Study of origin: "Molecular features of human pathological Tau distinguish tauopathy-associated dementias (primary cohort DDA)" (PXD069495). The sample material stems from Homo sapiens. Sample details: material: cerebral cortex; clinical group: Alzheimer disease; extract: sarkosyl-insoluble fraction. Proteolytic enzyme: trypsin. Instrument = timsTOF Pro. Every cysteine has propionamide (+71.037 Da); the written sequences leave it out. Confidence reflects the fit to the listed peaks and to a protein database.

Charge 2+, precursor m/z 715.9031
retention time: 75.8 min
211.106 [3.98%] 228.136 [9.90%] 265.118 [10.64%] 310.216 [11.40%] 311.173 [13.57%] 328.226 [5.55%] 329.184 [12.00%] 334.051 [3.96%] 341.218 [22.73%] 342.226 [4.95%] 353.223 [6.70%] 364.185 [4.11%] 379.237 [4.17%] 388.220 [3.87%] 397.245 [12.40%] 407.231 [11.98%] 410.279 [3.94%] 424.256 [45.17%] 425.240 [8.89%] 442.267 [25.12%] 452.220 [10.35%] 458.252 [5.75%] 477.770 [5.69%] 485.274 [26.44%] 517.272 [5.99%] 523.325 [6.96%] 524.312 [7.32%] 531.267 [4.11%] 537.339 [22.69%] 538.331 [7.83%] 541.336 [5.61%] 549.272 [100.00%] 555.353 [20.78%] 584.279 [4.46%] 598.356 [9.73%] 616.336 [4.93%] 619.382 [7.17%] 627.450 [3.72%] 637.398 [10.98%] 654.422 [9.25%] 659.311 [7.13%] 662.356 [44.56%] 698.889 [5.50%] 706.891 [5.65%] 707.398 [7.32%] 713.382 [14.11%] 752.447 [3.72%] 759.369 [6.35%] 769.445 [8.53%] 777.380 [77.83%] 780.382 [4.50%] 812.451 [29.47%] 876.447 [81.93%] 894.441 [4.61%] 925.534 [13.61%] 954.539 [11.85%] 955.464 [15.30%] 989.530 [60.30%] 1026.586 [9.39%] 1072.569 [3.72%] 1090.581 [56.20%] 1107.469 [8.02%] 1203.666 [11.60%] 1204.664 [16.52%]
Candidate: LNLTLVDLPGM[Oxidation]TK
Confidence: 70%
Other candidates: LNLTLVDLP[Oxidation]GMTK - 30%
Positional isomers that this scan does not fully resolve.
Protein: Dynamin-1 (DNM1, Q05193); Location: 130-142
Assignments, assuming the first: 452.220 is y4, 549.272 is y5, 662.356 is y6, 777.380 is y7, 876.447 is y8, 989.530 is y9, 1090.581 is y10, 1203.666 is y11, 228.136 is b2, 341.218 is b3, 442.267 is b4, 555.353 is b5, 654.422 is b6, 769.445 is b7, 388.220 is y4-CH4SO, 485.274 is y5-CH4SO, 531.267 is y5-H2O, 598.356 is y6-CH4SO, 713.382 is y7-CH4SO, 759.369 is y7-H2O, 812.451 is y8-CH4SO, 925.534 is y9-CH4SO, 1026.586 is y10-CH4SO, 1072.569 is y10-H2O, 211.106 is b2-NH3, 424.256 is b4-H2O, 425.240 is b4-NH3, 537.339 is b5-H2O, 538.331 is b5-NH3, 637.398 is b6-NH3, 706.891 is p-H2O 2+, 707.398 is p-NH3 2+, 310.216 is internal-LTL-H2O, 311.173 is internal-NLT-H2O, 328.226 is internal-LTL, 329.184 is internal-NLT, 1204.664 is y11 13C